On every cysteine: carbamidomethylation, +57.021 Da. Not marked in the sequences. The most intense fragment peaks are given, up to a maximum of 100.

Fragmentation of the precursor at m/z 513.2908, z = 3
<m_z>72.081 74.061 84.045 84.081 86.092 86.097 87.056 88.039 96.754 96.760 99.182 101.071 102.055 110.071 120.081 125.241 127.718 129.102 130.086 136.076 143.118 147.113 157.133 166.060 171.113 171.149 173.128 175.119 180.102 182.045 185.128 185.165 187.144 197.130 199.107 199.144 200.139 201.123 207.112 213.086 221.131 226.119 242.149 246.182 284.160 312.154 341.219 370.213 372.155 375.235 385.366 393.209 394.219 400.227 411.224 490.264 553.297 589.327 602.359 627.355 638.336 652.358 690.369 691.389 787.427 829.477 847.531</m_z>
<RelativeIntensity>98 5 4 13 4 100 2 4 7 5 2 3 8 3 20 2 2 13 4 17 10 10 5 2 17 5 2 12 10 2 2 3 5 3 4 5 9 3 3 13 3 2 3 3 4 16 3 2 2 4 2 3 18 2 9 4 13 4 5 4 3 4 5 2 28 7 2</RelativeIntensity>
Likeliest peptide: VAAPDVVVPTVDTVR
Match confidence: 0.99
Competing matches: nothing close
Precursor mass error: -0.4 ppm
Explained intensity: 42%
Source protein: Dynein heavy chain, cytosolic (TRIADDRAFT_24890, B3RXD8)
Position in protein: 2564-2578
Measured neutral mass: 1536.851 Da
Order not fixed by the main ion series: V1-A2, P4-V6, T13-V14
Interpreted peaks: immonium V = 72.081 | immonium T = 74.061 | immonium D = 88.039 | a2 = 143.118 | b2 = 171.113 | y1 = 175.119 | b3 = 242.149 | int. PDV = 312.154 | y3 = 375.235 | y7^2 = 394.219 | int. PDVV = 411.224 | y4 = 490.264 | b6 = 553.297 | y5 = 589.327 | b7 = 652.358 | y6 = 690.369 | y7 = 787.427

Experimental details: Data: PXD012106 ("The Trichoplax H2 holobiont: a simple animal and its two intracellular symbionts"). Species sampled: Trichoplax sp. H2. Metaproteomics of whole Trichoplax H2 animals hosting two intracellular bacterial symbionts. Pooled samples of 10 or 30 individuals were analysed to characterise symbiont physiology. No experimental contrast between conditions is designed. Sample conditions: material: whole animals. Digestion of the proteins employed trypsin. Measured on Q Exactive (HCD).